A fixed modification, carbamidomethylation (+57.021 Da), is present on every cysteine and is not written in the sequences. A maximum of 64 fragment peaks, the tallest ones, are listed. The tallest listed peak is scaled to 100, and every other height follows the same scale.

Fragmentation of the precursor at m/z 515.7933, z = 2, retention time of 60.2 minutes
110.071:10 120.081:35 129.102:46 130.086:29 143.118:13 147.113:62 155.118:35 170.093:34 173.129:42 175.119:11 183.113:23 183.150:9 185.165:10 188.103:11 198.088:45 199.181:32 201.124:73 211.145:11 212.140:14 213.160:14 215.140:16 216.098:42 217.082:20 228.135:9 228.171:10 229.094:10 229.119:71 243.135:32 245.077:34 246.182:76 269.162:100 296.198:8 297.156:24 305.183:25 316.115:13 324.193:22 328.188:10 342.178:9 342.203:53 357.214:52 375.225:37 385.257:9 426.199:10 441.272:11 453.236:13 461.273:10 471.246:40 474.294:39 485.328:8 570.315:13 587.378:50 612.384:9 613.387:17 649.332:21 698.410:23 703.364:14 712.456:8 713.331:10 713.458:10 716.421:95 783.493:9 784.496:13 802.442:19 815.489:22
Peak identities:
ion	m/z
y1	147.113
y2	246.182
y3	375.225
y4	474.294
y5	587.378
y6	716.421
y7	815.489
b3	216.098
y1-H2O	129.102
y1-NH3	130.086
y2-H2O	228.171
y3-H2O	357.214
y6-H2O	698.410
b3-H2O	198.088
b4-H2O	297.156
b5-H2O	426.199
a3	188.103
internal-VEL-H2O	324.193
internal-VEV	328.188
internal-VEL	342.203
internal-VELV	441.272
internal-ELVE	471.246
Peptide call: GGTVELVEVK
Assignment confidence: 0.99
Mods: none; Elemental formula: C45H79N11O16; Calculated monoisotopic mass: 1029.5706 Da; Precursor error: +1.4 ppm; Matched intensity: 47%; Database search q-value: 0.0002; Source protein: Large ribosomal subunit protein uL15 (rplO, Q8RIH5); Species: Fusobacterium nucleatum; Residues whose order the peaks leave open: G1-T3

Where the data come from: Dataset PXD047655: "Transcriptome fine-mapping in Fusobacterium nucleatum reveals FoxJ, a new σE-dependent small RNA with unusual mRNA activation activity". Organism: Fusobacterium nucleatum subsp. nucleatum ATCC 23726. Recorded for this sample: strain: ATCC 23726; material: cells; genome: NZ_CP028109.1. Digestion was done with trypsin. How were the spectra acquired? On Orbitrap Fusion, using HCD.